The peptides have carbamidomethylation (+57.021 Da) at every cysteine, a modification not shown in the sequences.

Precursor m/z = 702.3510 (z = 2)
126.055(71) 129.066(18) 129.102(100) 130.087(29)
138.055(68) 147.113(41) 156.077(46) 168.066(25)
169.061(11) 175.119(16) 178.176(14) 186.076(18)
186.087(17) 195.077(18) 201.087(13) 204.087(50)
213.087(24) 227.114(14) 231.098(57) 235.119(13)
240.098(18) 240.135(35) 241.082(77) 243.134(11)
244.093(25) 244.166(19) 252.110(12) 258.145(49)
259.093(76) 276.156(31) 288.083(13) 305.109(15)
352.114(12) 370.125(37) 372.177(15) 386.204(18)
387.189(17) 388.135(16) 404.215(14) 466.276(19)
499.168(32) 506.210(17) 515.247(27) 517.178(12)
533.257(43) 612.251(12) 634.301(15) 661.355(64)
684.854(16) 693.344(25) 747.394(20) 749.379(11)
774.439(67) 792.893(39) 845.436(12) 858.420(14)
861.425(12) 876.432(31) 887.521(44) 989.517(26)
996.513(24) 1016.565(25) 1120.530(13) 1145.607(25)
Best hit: EEEELLKEQEK
Estimated probability: 0.99
Chemical formula: C59H98N14O25
Theoretical neutral mass: 1402.6828 Da
Bond coverage: 9 of 10
Observed mass: 1402.687 Da
Residues whose order the peaks leave open: none
Annotated peaks: 147.113 is y1, 276.156 is y2, 404.215 is y3, 533.257 is y4, 661.355 is y5, 774.439 is y6, 887.521 is y7, 1016.565 is y8, 1145.607 is y9, 259.093 is b2, 388.135 is b3, 517.178 is b4, 129.102 is y1-H2O, 130.087 is y1-NH3, 258.145 is y2-H2O, 386.204 is y3-H2O, 387.189 is y3-NH3, 515.247 is y4-H2O, 241.082 is b2-H2O, 370.125 is b3-H2O, 499.168 is b4-H2O, 612.251 is b5-H2O, 231.098 is a2, 693.344 is precursor-H2O++, 243.134 is int. EL, 372.177 is int. EEL

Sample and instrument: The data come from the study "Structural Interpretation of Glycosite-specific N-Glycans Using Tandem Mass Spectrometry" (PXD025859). Sample conditions: organism: Mus musculus; material: brain; treatment: hexosaminidase. Proteins were cut into peptides with trypsin. Fragmentation: HCD; instrument: Orbitrap Fusion Lumos.